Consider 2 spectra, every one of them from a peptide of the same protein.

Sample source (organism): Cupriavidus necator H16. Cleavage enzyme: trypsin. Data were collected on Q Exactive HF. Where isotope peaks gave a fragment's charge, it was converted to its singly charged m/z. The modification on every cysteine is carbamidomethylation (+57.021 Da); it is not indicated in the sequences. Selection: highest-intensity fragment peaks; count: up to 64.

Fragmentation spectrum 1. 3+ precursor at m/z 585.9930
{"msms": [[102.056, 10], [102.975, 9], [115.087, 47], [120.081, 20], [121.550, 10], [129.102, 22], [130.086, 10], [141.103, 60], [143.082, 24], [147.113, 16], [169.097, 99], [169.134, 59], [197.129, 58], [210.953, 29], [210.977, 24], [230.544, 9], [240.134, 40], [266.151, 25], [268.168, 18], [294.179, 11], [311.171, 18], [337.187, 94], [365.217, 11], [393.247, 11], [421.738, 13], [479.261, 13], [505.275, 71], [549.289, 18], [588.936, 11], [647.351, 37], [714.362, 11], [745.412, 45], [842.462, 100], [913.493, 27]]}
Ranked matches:
1. AAPAPAPAPVAPPVVSSEK: almost certain, 99%
Identified fragments:
102.056  immonium E
115.087  a2
129.102  y1-H2O
130.086  y1-NH3
143.082  b2
147.113  y1
240.134  b3
266.151  internal PAP
268.168  internal APV
294.179  internal PPV
311.171  b4
337.187  internal APAP
365.217  internal PAPV
393.247  internal PPVV
421.738  y8^2
479.261  b6
505.275  internal PAPAPA
549.289  y5
647.351  b8
745.412  y7
842.462  y8
913.493  y9

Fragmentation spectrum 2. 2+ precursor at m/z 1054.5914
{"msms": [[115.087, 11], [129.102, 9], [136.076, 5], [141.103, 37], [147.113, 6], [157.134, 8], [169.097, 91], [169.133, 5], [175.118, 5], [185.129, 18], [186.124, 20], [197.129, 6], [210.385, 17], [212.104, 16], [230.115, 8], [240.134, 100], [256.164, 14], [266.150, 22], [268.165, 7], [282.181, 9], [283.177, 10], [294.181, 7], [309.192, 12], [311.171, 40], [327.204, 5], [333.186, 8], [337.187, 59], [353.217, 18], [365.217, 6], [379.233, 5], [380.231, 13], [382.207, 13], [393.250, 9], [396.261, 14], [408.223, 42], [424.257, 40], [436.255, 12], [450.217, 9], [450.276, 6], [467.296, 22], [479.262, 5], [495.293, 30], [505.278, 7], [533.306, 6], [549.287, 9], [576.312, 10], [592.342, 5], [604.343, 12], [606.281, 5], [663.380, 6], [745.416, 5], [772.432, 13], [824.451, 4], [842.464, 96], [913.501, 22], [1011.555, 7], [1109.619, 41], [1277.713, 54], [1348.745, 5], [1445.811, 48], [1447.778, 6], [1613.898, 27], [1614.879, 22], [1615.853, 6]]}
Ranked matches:
1. ALAPAAPAPAPAPVAPPVVSSEK: almost certain, 99%
Identified fragments:
129.102  y1-H2O
147.113  y1
157.134  a2
185.129  b2
240.134  internal APA
256.164  b3
266.150  internal PAP
268.165  internal APV
282.181  internal LAP
294.181  internal PPV
311.171  internal APAA
337.187  internal PAAP
353.217  b4
365.217  internal PAPV
393.250  internal PPVV
396.261  a5
408.223  internal PAAPA
424.257  b5
436.255  internal PAPVA
450.217  y4
467.296  a6
495.293  b6
505.278  internal PAAPAP
533.306  internal PAPAPV
549.287  y5
592.342  b7
663.380  b8
745.416  y7
824.451  y8-H2O
842.464  y8
913.501  y9
1109.619  y11
1277.713  y13
1348.745  y14
1445.811  y15
1613.898  y17

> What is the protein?
OmpA family protein (H16_A0788, Q0KDI6).

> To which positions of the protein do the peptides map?
ALAPAAPAPAPAPVAPPVVSSEK (71-93), AAPAPAPAPVAPPVVSSEK (75-93).

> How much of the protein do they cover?
The protein has 217 residues and they cover 23 of them (11%).